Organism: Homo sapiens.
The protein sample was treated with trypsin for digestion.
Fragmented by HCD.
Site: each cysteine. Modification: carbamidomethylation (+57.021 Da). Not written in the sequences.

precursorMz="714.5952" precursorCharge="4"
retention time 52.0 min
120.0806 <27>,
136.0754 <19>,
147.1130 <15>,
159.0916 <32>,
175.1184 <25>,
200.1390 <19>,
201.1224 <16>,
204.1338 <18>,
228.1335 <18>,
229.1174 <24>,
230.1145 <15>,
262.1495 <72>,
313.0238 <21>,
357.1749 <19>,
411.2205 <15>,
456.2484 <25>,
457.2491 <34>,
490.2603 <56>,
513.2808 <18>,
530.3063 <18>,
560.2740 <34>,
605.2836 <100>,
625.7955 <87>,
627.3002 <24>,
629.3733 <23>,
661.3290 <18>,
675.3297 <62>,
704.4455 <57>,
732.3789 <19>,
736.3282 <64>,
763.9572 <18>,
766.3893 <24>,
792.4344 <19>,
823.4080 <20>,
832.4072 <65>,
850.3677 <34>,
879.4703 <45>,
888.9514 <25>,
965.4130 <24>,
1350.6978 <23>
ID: WGDWRPHLAMVLSNLNNNMDVESR as its M+1 isotope
Confidence: 0.90
PTMs: none
Molecular formula: C123H188N38O37S2
Calculated mass: 2853.3439 Da
Share of listed intensity explained: 60%
Neutral mass: 2854.352 Da (M+1 peak)
Stretches of unproven order: W1-A9, L12-N14, V21-E22
Assignments: 175.1184 -> y1, 262.1495 -> y2, 490.2603 -> y4, 605.2836 -> y5, 736.3282 -> y6, 850.3677 -> y7, 560.2740 -> b9++, 625.7955 -> b10++, 675.3297 -> b11++, 832.4072 -> b14++, 888.9514 -> b15++, 766.3893 -> b13-H2O++, 823.4080 -> b14-H2O++, 200.1390 -> int(NL-CO), 201.1224 -> int(LS), 228.1335 -> int(NL), 229.1174 -> int(VE), 159.0916 -> imm. W